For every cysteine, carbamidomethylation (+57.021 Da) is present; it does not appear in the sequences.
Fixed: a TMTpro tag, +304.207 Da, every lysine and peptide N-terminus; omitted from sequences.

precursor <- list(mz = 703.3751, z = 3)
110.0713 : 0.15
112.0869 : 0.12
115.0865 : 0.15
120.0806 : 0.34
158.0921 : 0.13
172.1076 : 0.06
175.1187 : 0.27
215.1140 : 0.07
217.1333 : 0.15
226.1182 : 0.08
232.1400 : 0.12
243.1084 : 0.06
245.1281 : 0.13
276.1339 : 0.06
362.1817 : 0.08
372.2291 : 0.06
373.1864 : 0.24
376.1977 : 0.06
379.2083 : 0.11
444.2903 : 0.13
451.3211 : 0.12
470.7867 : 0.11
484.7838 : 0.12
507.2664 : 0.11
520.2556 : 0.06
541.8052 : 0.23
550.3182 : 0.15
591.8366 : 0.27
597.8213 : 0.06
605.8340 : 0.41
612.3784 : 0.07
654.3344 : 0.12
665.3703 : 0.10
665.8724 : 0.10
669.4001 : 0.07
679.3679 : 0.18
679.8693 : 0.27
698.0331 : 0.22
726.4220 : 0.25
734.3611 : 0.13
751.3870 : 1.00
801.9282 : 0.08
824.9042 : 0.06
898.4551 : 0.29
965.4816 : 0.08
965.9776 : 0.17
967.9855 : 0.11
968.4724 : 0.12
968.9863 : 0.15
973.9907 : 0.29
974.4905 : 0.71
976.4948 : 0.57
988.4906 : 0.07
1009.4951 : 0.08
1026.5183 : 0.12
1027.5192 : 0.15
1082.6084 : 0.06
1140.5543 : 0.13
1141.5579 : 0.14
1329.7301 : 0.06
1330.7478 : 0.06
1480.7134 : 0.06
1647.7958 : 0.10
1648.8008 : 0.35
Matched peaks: y1 +R = 175.1187 | y2 +G = 232.1400 | y3 +F = 379.2083 | y4 +Q = 507.2664 | y5 +F = 654.3344 | y6 +P = 751.3870 | y6++ = 376.1977 | y7 +F = 898.4551 | y8 +Q = 1026.5183 | y9 +N = 1140.5543 | y15 = 1647.7958 | b5++ = 372.2291 | b7++ +PQ = 484.7838 | b8 +N = 1082.6084 | b8++ = 541.8052 | b9++ +Q = 605.8340 | b10++ +F = 679.3679 | y1-NH3 = 158.0921 | y2-NH3 = 215.1140 | y3-NH3 = 362.1817 | y6-NH3 = 734.3611 | y8-NH3 = 1009.4951 | b3-NH3 = 612.3784 | b4-NH3 = 669.4001 | b5-NH3 = 726.4220 | int(FP-CO) = 217.1333 | int(PQ) = 226.1182 | int(QN) = 243.1084 | int(FP) = 245.1281 | int(QF) = 276.1339 | int(QFP) = 373.1864 | int(QFPF) = 520.2556 | immonium R-NH3 = 112.0869 | immonium F = 120.0806 | b10++ M+1 = 679.8693 | y8 M+1 = 1027.5192 | y9 M+1 = 1141.5579
Call: RPAGGPQNQFPFQFGR
Match confidence: 99%
Mods: only the fixed ones
Calculated monoisotopic mass: 2107.1036 Da
Precursor mass error: -0.1 ppm
Intensity explained: 57%
Cleavages seen: 11 of 15
Source protein: AT-rich interactive domain-containing protein 1A (ARID1A, O14497)
Location: 1446-1461
Taxon: Homo sapiens
Precursor neutral mass: 2107.103 Da

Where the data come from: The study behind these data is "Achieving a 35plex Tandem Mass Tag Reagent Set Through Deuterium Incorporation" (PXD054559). The sample was taken from Homo sapiens. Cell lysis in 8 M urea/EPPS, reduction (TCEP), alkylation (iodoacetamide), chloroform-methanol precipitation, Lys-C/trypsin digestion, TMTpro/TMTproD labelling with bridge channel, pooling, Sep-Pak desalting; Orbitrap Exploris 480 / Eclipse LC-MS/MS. Sample conditions: material: cells. Digestion enzyme: trypsin. How were the ions fragmented? By HCD.